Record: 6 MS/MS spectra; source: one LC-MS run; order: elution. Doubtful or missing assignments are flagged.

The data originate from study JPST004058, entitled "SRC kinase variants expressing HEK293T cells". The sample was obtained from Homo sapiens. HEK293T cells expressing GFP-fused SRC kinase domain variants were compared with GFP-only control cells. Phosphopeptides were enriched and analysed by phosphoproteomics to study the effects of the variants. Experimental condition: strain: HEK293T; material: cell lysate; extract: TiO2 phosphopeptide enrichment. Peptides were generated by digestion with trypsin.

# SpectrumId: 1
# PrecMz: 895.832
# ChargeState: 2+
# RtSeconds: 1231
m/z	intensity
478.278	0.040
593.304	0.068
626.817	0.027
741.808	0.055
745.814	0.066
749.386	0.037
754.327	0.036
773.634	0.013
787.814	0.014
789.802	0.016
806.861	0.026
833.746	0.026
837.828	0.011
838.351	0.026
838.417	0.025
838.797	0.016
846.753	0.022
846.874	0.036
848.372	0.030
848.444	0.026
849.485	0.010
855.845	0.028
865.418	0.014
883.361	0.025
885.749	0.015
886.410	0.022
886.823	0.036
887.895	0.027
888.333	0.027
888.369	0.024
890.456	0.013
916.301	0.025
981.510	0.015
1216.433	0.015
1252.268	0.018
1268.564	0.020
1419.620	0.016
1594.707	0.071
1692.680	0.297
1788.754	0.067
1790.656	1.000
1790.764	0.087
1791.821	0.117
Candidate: HS(ph)GPNS(ph)ADSANDGFVR
Match confidence: 55%
Other contenders: none of these [45%]
Fragment assignments: y4 478.278, y5 593.304, y8 865.418, prec-H2O^2 886.823, prec 1790.656

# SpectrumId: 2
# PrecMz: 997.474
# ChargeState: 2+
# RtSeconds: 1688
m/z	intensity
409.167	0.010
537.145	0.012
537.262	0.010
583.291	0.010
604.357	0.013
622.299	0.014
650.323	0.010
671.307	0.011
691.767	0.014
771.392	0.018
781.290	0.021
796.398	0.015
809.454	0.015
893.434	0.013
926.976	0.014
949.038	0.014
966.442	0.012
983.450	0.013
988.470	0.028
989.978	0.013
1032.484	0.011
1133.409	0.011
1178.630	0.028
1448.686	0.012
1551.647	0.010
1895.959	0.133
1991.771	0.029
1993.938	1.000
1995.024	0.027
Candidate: (pyro)-QPAQELSPT(ph)PGGTAHQALK
Match confidence: 20%
Other contenders: (pyro)-QPAQELSPTPGGT(ph)AHQALK [20%]; (pyro)-QPAQELS(ph)PTPGGTAHQALK [20%]; none of these [40%]
The doubt is over which residue is modified.
Fragment assignments for the leading candidate: b6 650.323, y17^2 893.434, prec-H2O^2 988.470, prec 1993.938

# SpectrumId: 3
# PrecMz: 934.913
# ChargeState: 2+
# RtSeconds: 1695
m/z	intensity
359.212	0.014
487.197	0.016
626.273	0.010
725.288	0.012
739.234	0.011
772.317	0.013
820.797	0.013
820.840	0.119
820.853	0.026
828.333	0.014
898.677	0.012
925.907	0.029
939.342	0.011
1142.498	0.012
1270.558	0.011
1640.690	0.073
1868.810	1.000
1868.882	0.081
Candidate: TKPPEGY(ph)DTVTLY(ph)PK
Match confidence: 20%
Other contenders: TKPPEGYDT(ph)VTLY(ph)PK [10%]; TKPPEGYDTVT(ph)LY(ph)PK [10%]; T(ph)KPPEGYDTVTLY(ph)PK [5%]; none of these [55%]
The doubt is over which residue is modified.
Fragment assignments for the leading candidate: y3 487.197, b11-H2O^2 626.273, prec-H2O^2 925.907, prec 1868.810

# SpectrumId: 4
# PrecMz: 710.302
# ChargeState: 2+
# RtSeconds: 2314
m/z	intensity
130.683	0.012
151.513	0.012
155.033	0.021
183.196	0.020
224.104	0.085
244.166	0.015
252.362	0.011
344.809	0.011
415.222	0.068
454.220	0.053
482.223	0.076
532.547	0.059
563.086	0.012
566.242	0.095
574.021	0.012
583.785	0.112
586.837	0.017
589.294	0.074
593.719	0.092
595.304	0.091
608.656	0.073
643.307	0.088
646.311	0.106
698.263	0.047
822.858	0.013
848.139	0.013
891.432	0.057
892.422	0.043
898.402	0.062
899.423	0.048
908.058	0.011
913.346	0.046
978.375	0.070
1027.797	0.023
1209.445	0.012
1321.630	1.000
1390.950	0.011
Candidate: SSPGLS(ph)DTIFC(cam)R
Match confidence: 35%
Other contenders: SS(ph)PGLSDTIFC(cam)R [30%]; S(ph)SPGLSDTIFC(cam)R [15%]; SSPGLSDT(ph)IFC(cam)R [5%]
The doubt is over which residue is modified.
Fragment assignments for the leading candidate: y3 482.223, y9-NH3^2 566.242, y4 595.304, y7 978.375

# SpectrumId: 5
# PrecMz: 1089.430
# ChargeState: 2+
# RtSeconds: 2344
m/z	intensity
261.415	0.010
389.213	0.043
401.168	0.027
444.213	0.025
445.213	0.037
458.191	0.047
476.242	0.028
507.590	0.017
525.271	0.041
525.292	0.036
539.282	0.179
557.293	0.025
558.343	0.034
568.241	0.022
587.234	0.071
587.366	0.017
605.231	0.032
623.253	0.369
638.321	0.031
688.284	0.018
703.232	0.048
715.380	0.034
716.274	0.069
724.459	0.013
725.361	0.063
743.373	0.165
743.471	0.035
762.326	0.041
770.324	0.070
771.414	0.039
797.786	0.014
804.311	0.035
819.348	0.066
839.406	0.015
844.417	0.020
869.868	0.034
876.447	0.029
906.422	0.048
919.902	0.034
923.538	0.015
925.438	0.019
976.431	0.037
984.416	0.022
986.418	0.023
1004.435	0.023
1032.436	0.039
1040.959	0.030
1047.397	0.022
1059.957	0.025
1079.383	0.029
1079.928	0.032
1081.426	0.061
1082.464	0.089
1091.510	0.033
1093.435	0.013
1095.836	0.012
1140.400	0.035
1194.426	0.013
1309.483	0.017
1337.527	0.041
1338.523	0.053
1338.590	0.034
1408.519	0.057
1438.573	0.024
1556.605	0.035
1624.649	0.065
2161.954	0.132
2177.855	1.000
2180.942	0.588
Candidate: AEGEAEEESDFDVFPSS(ph)PR
Match confidence: 80%
Other contenders: AEGEAEEESDFDVFPS(ph)SPR [10%]
The doubt is over which residue is modified.
Fragment assignments for the leading candidate: b5 458.191, y5-H3PO4 525.271, b6 587.234, y5 623.253, a7 688.284, b7 716.274, y6 770.324, y7-H3PO4 771.414, y8 984.416, b11 1194.426, b12 1309.483, b13 1408.519, prec 2177.855

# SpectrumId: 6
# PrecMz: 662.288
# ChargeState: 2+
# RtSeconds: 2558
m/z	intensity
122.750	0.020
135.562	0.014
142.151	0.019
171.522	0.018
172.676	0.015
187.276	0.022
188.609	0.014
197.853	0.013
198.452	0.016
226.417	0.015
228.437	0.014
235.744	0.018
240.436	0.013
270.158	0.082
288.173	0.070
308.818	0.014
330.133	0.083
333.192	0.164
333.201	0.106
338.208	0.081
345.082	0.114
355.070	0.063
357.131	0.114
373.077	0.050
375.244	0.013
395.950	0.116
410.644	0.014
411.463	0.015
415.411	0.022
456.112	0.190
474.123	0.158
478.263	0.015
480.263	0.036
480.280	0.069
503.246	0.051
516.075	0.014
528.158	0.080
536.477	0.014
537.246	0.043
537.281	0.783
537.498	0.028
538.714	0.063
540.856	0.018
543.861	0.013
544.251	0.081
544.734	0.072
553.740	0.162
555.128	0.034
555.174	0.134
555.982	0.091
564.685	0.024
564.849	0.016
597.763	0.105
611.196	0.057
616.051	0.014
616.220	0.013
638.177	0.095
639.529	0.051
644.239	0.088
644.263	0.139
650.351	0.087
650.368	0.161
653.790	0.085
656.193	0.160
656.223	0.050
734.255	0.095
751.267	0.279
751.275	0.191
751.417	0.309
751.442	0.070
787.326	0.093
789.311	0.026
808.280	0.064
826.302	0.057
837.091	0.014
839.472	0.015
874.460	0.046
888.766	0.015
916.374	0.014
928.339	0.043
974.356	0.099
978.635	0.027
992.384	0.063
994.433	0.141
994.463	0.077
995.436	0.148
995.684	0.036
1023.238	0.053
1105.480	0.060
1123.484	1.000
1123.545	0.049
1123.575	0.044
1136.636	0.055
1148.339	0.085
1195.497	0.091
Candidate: EAEY(ph)TLGFWK
Match confidence: 99%
Theoretical neutral mass: 1322.5584 Da
Residues the ladder does not order: W9-K10
Fragment assignments: b3 330.133, y2 333.192, internal Y(ph)T 345.082, internal EY(ph)-H2O 355.070, internal EY(ph) 373.077, internal EY(ph)T-H2O 456.112, internal EY(ph)T 474.123, y3 480.263, y4 537.281, y8-NH3^2 553.740, y9^2 597.763, y5 650.368, b5-H2O 656.193, y6 751.417, b7-H2O 826.302, y7 994.433, y7 M+1 995.436, y8-H2O 1105.480, y8 1123.484